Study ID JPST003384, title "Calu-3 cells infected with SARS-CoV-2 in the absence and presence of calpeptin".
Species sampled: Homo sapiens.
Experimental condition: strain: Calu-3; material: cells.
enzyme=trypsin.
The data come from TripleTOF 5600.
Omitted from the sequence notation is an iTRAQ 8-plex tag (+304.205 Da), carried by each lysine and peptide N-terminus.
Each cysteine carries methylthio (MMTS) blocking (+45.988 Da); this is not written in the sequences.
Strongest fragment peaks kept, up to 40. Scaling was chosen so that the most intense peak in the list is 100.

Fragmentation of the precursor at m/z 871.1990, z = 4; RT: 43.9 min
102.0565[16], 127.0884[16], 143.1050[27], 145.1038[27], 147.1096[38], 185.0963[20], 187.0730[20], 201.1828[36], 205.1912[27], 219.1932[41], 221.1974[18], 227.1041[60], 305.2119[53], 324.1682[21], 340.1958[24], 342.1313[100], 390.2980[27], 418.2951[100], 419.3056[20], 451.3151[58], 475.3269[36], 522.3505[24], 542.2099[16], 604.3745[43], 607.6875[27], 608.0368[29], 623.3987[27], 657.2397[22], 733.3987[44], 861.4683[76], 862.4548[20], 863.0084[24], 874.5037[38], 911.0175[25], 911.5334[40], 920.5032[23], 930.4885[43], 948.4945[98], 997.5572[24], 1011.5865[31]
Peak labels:
* 451.32 = y_1 +K
* 522.35 = y_2 +A
* 623.40 = y_3 +T
* 874.50 = y_6 +GGH
* 911.02 = y_14++
* 607.69 = y_14+++
* 418.30 = b_1 +I
* 475.33 = b_2 +G
* 733.40 = b_4 +EE
* 861.47 = b_5 +Q
* 948.49 = b_6 +S
* 930.49 = b_6-H2O
* 390.30 = a_1
* 920.50 = a_6
* 227.10 = internal PE
* 342.13 = internal PED
* 542.21 = internal PEDAE
* 305.21 = tag ion
Sequence: IGEEQSPEDAEDGPPELLFIHGGHTAK (90%)
Mods: only the fixed ones; Formula: C139[13C]14H237N39[15N]2O51; Precursor error: +1.3 ppm; Explained intensity: 60%; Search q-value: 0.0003; Observed mass: 3480.767 Da; Order not fixed by the main ion series: P7-G13, P14-H21, G22-H24